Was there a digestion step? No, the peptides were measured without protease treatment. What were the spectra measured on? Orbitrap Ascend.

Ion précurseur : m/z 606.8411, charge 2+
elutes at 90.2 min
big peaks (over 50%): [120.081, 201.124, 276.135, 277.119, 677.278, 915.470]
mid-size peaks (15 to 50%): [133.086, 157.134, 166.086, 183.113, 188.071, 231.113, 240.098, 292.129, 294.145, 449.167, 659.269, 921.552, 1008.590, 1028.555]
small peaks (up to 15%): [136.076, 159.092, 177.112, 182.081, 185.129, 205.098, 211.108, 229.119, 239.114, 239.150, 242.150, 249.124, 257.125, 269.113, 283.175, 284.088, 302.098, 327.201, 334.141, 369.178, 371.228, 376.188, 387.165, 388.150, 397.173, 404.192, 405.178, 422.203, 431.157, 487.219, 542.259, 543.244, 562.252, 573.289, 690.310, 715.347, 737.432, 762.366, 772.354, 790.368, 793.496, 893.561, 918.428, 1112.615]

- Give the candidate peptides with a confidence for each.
  AILPREIQSW
Certainty: 99%

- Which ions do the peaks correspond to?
  205.098 y1, 292.129 y2, 915.470 y7, 1028.555 y8, 185.129 b2, 793.496 b7, 921.552 b8, 1008.590 b9, 157.134 a2, 893.561 a8, 159.092 Imm-W
Likely interfering peptide: EVFEGDIQQF, 2+, precursor 606.28. Ions: 166.086 y1, 229.119 b2, 294.145 y2, 376.188 b3, 422.203 y3, 562.252 b5, 677.278 b6, 790.368 b7, 918.428 b8